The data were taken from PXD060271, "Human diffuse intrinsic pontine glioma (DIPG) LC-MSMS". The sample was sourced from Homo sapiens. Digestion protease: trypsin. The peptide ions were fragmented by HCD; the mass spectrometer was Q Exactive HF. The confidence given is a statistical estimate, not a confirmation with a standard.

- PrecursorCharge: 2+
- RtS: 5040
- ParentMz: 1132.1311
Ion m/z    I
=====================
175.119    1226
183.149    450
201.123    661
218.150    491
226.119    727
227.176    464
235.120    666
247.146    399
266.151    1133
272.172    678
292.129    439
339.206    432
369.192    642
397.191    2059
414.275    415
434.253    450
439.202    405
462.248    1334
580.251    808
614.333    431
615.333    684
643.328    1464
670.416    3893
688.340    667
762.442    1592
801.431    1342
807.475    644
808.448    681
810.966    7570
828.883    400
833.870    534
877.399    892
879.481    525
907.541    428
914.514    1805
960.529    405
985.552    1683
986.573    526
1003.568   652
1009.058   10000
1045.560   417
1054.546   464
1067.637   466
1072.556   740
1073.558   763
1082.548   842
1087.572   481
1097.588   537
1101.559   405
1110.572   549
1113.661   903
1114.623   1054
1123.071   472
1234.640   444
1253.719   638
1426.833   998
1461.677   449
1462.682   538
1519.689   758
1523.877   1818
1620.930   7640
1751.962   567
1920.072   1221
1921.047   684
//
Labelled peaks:
y1	175.119
internal-LS	201.123
b2	247.146
internal-PPA	266.151
y2	272.172
internal-PPAM	397.191
a6	615.333
b6	643.328
y15 2+	762.442
y16 2+	810.966
y9	907.541
y19 2+	960.529
y20 2+	1009.058
y14	1426.833
y15	1523.877
y16	1620.930
y17	1751.962
y19	1920.072
Potential peptides: {"VFPPAMPPPATHLSPALAPVPR": 0.90}
Elemental formula: C107H167N27O25S; Theoretical neutral mass: 2262.2347 Da; Mass error: +5.7 ppm; Share of listed intensity explained: 54%; Backbone bonds with an ion: 9 of 21; Precursor neutral mass: 2262.248 Da